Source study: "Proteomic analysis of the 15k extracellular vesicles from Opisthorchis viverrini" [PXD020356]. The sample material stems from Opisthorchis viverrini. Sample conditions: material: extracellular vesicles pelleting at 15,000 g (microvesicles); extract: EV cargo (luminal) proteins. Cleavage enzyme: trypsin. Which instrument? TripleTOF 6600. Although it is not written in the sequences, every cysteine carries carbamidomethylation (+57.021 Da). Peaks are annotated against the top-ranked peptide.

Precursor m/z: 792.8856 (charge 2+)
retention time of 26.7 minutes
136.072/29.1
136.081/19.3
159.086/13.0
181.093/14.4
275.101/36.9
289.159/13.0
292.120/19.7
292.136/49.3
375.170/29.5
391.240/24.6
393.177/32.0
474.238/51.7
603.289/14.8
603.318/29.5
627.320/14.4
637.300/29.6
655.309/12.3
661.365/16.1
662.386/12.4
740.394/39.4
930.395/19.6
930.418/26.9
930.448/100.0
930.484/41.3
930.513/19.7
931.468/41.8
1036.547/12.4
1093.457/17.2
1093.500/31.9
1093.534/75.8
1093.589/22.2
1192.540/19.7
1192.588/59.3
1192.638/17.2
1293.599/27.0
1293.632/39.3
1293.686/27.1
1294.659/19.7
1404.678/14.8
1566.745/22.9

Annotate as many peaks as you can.
y3 (391.240), y5 (603.318), y8 (930.448), y9 (1093.534), y10 (1192.588), y11 (1293.632), b3 (393.177), b5 (655.309), y12-NH3 (1404.678), b2-NH3 (275.101), b3-H2O (375.170), b4-H2O (474.238), b5-H2O (637.300)

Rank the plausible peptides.
YQTVYPETPDPFK - 99%